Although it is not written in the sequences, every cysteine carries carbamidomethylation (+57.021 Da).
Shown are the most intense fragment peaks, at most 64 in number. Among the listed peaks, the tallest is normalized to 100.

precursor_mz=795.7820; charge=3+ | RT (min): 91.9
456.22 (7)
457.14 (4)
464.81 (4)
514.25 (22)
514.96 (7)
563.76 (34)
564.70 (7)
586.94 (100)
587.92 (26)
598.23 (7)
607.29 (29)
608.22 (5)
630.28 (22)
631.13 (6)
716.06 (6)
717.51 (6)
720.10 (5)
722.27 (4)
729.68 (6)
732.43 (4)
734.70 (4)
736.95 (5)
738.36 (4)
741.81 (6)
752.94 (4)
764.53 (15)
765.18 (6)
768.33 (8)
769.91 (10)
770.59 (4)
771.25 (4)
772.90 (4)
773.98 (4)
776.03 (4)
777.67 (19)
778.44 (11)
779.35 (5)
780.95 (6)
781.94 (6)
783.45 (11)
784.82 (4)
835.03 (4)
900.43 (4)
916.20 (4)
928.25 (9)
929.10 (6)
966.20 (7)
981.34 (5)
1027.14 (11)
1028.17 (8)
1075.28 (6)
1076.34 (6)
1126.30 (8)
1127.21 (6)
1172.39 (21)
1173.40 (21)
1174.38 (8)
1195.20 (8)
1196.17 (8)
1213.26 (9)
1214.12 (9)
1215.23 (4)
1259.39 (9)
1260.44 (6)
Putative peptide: TPSTDVVEVVVSPPYVFLPLVK
Confidence: 0.90
Molecular formula: C114H181N23O32
Share of listed intensity explained: 51%
Bond coverage: 6 of 21
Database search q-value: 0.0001
Observed mass: 2384.324 Da
Order not shown by the fragments: T1-V9, P14-V16, F17-K22
Ion assignments: 514.25 (b10(2+)), 563.76 (b11(2+)), 586.94 (y10(2+)), 607.29 (b12(2+)), 630.28 (y11(2+)), 716.06 (y6), 769.91 (y14-18(2+)), 928.25 (b9), 929.10 (b9+i), 1027.14 (b10), 1028.17 (b10+i), 1075.28 (y9), 1126.30 (b11), 1127.21 (b11+i), 1172.39 (y10), 1213.26 (b12), 1259.39 (y11), 1260.44 (y11+i)

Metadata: Peptides were produced with trypsin as the protease. Fragmentation = CID. The fragment scans are low resolution (about ±0.5 m/z).